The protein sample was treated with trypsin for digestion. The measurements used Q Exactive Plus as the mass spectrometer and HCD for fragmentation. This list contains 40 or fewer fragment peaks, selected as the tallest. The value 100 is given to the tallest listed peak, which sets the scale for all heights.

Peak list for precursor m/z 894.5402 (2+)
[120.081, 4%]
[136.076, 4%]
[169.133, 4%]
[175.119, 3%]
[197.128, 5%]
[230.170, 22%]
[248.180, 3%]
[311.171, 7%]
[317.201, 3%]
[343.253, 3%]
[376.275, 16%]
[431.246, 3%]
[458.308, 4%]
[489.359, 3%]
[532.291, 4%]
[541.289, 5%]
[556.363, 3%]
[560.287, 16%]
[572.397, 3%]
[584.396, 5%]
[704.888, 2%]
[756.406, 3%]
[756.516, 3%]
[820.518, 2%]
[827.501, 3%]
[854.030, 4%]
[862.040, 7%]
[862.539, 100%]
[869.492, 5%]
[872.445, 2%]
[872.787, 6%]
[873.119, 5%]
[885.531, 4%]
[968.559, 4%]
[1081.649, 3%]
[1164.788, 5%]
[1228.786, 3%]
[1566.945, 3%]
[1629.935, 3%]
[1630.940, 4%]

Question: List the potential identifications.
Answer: [+229.1629]-SNEPVIVLAM[+15.9949]LK[+229.1629]
Confidence: secure

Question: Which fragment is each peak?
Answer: 230.170 = tag ion | 317.201 = b1 | 376.275 = y1 | 431.246 = b2 | 489.359 = y2 | 532.291 = a3 | 560.287 = b3 | 572.397 = y3-CH4SO | 756.406 = b5 | 756.516 = y5-CH4SO | 820.518 = y5 | 862.539 = precursor-CH4SO++ | 869.492 = b6 | 885.531 = precursor-H2O++ | 968.559 = b7 | 1081.649 = b8 | 1164.788 = y9-CH4SO | 1228.786 = y9

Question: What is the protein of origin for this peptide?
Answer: Antibiotic biosynthesis monooxygenase (E8L03_01055, A0ABX6NAH4), residues 128 to 139 (other genes whose proteins hold it: 1).

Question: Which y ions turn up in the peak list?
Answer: y1, y2, y5 and y9.

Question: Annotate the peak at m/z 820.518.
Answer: The ion observed at m/z 820.518 is y5. It represents the last 5 residues (LAMLK), charge 1+.

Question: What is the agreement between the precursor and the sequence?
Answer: m/z (calc) = 894.5389; error = +1.5 ppm.